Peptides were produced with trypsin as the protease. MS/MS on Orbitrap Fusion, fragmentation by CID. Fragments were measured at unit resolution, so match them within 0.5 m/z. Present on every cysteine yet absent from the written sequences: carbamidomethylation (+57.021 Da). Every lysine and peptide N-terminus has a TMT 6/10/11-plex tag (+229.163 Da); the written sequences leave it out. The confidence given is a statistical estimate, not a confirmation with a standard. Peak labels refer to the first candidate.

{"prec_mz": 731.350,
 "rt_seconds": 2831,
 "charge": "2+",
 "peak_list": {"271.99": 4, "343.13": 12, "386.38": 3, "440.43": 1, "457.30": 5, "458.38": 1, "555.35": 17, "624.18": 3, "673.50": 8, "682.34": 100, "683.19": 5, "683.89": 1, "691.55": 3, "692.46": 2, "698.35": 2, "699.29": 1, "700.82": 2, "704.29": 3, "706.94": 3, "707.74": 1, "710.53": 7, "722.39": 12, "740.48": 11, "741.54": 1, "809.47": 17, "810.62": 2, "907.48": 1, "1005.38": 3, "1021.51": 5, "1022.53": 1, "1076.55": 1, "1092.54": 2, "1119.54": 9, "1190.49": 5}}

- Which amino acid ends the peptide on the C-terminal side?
  Arginine (R).

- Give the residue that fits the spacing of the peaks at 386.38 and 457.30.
  gap=70.92; residue=alanine (A); residue mass=71.04

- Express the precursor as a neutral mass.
  It comes to 1460.685 Da, via (m/z − 1.00728) × 2.

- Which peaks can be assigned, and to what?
  271.99 -> y2+; 343.13 -> y3+; 386.38 -> b2+; 457.30 -> b3+; 555.35 -> y5+; 624.18 -> y6-H3PO4+; 682.34 -> prec-H3PO4++; 704.29 -> y6-H2O+; 740.48 -> b6+; 741.54 -> b6+ M+1; 809.47 -> b7-H3PO4+; 1005.38 -> y9+; 1021.51 -> b9-H3PO4+; 1022.53 -> b9-H3PO4+ M+1; 1092.54 -> b10-H3PO4+; 1119.54 -> b9+; 1190.49 -> b10+

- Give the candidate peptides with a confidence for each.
  GVAPADS(+79.97)PDAPR
How sure: 0.99

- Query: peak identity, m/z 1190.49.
  m/z 1190.49: b10+, the first 10 residues (GVAPADSPDA), charge 1+.

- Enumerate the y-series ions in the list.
  y2, y3, y5 and y9.